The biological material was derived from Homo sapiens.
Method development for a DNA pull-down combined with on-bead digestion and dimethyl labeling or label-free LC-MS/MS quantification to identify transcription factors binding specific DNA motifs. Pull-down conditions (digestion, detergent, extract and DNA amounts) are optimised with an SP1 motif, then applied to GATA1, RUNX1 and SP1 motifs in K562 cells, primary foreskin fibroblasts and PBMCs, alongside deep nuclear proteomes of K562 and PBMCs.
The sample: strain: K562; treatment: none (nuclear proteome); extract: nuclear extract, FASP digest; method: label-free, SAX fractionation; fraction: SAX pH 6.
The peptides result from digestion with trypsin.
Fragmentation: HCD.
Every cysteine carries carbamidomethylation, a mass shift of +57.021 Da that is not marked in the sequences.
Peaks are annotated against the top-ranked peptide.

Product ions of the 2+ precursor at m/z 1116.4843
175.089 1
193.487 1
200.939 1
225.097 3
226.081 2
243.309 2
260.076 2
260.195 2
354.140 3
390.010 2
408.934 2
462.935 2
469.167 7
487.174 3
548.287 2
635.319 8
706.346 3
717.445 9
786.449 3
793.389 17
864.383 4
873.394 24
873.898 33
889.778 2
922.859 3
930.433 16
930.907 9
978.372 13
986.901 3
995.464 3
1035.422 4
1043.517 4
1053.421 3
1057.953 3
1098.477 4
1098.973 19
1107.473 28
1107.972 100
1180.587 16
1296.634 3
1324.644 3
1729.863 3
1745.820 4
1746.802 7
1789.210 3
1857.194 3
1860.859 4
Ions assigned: 225.097 b2-H2O+, 226.081 b2-NH3+, 260.195 y2+, 354.140 b3-H2O+, 469.167 b4-H2O+, 487.174 b4+, 548.287 y4+, 635.319 y5+, 706.346 y6+, 793.389 y7+, 864.383 y15-H2O++, 873.394 y15++, 873.898 y15++ isotope, 922.859 b16++, 930.433 y8+, 930.907 y16++, 978.372 b17-NH3++, 986.901 b17++, 1043.517 y9+, 1107.473 p-H2O++, 1107.972 p-NH3++, 1180.587 y10+, 1745.820 y15+
Proposed sequence: QNEN(deam)GEYTDHLHSASCQIK
Posterior probability: 99%
Other candidates: none close
Mods: deamidation on N4; Formula: C91H138N28O36S; Error: -0.4 ppm; Intensity explained: 78%; Protein: Upstream-binding protein 1 (UBP1, Q9NZI7); Organism: Homo sapiens; Residues the ladder does not order: Q1-E3, G5-D9, I18-K19